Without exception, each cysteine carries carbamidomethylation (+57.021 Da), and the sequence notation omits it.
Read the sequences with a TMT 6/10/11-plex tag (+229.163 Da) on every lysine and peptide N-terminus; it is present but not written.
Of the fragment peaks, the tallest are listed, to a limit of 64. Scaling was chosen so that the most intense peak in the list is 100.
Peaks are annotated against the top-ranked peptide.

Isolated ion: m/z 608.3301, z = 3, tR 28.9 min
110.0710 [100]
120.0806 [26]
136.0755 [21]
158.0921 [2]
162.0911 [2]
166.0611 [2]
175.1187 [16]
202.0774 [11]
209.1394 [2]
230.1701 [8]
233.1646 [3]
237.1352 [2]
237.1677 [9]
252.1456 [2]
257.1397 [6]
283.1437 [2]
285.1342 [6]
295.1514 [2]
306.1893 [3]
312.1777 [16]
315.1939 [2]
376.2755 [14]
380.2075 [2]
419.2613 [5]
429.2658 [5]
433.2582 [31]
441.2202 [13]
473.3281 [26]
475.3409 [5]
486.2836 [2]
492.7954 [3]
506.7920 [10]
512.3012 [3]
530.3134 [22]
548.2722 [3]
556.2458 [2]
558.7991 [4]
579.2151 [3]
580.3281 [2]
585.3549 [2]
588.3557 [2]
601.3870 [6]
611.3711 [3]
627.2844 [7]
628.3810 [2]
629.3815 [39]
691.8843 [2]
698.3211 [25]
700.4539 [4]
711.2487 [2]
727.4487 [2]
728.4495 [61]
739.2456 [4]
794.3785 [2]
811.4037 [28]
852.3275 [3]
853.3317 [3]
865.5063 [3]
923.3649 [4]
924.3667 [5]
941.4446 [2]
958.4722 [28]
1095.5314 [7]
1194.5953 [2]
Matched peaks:
| m/z | ion |
|---|---|
| 175.12 | y1 +R |
| 312.18 | y2 +H |
| 441.22 | y3 +E |
| 556.25 | y4 +D |
| 627.28 | y5 +A |
| 698.32 | y6 +A |
| 811.40 | y7 +I |
| 958.47 | y8 +F |
| 1095.53 | y9 +H |
| 548.27 | y9++ |
| 1194.60 | y10 +V |
| 429.27 | b2 +AQ |
| 530.31 | b3 +T |
| 629.38 | b4 +V |
| 728.45 | b5 +V |
| 865.51 | b6 +H |
| 433.26 | b6++ |
| 506.79 | b7++ +F |
| 691.88 | b11++ |
| 158.09 | y1-NH3 |
| 295.15 | y2-NH3 |
| 794.38 | y7-NH3 |
| 941.44 | y8-NH3 |
| 512.30 | b3-H2O |
| 611.37 | b4-H2O |
| 601.39 | a4 |
| 700.45 | a5 |
| 209.14 | internal VH-CO |
| 237.14 | internal VH |
| 257.14 | internal HF-CO |
| 285.13 | internal HF |
| 110.07 | H immonium |
| 120.08 | F immonium |
| 230.17 | whole tag |
Rank 1: AQTVVHFIAADEHR
Conf.: firm
Chemical formula: C78[13C]4H128N23[15N]O23 | Error: -0.2 ppm | Intensity explained: 76% | Backbone bonds with an ion: 12 of 13 | Neutral mass: 1821.968 Da | Order not shown by the fragments: A1-Q2

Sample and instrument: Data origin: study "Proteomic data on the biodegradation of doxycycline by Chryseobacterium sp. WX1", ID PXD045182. Origin (species): Chryseobacterium sp. P567. Recorded for this sample: strain: WX1; material: cells; time: 24 h; medium: doxycycline degradation medium. Enzyme used for proteolysis: trypsin. Fragmentation was carried out by HCD, with Orbitrap Exploris 480 as the instrument.